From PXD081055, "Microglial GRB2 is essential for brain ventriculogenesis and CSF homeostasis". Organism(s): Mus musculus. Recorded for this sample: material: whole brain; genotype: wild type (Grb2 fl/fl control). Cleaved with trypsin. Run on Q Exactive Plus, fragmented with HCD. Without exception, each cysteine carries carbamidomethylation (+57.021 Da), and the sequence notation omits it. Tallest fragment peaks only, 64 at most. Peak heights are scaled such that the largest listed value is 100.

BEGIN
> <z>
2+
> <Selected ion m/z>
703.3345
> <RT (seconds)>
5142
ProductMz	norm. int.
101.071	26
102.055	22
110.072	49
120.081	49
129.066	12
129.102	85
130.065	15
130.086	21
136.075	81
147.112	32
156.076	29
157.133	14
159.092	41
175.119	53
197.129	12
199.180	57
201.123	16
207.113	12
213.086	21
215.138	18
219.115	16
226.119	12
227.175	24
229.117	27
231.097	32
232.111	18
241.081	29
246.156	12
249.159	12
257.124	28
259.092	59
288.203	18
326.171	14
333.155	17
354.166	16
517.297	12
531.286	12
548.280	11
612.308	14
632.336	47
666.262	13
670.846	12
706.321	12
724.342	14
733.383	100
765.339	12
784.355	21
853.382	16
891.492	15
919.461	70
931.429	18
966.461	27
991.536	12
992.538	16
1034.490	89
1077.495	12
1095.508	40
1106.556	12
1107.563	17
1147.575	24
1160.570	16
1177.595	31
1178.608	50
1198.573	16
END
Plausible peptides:
* EEIDWTTNELR (high)
Monoisotopic mass: 1404.6521 Da; Precursor mass error: +1.7 ppm; Source protein: Syntaxin-6 (Stx6, Q9JKK1); Protein positions: 41-51
Annotation:
* 102.055 = a1
* 159.092 = imm(W)
* 175.119 = y1
* 231.097 = a2
* 241.081 = b2-H2O
* 259.092 = b2
* 288.203 = y2
* 354.166 = b3-H2O
* 531.286 = y4
* 632.336 = y5
* 733.383 = y6
* 919.461 = y7
* 1034.490 = y8
* 1147.575 = y9